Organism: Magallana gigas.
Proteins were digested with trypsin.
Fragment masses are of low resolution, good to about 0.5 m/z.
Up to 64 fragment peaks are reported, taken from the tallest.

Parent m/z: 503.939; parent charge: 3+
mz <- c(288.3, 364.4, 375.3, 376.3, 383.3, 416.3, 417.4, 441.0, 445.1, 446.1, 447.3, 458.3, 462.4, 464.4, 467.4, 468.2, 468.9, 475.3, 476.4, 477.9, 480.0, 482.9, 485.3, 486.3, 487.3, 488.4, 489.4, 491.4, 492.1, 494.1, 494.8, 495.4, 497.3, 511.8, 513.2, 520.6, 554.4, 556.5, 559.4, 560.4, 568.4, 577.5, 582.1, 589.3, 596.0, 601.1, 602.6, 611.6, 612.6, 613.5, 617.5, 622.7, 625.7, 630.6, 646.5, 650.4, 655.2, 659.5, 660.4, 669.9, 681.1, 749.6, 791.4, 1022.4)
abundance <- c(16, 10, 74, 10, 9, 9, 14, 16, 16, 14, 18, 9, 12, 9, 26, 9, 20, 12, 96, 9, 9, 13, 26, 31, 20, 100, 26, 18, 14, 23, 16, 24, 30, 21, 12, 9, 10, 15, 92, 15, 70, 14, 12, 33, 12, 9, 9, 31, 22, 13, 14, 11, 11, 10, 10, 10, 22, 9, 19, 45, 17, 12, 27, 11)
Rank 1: AHNTLLDDAAISLR, 99%
Modifications: none
Chemical formula: C64H108N20O22
Theoretical neutral mass: 1508.7947 Da
Order not fixed by the main ion series: A1-L6, L13-R14
Ion assignments: 288.3 is y2, 375.3 is y3, 376.3 is y3 isotope, 383.3 is b7 2+, 441.0 is b8 2+, 476.4 is b9 2+, 488.4 is y4, 489.4 is y4 isotope, 511.8 is b10 2+, 559.4 is y5, 560.4 is y5 isotope, 568.4 is b11 2+, 611.6 is b12 2+, 630.6 is y6, 650.4 is b6, 1022.4 is b10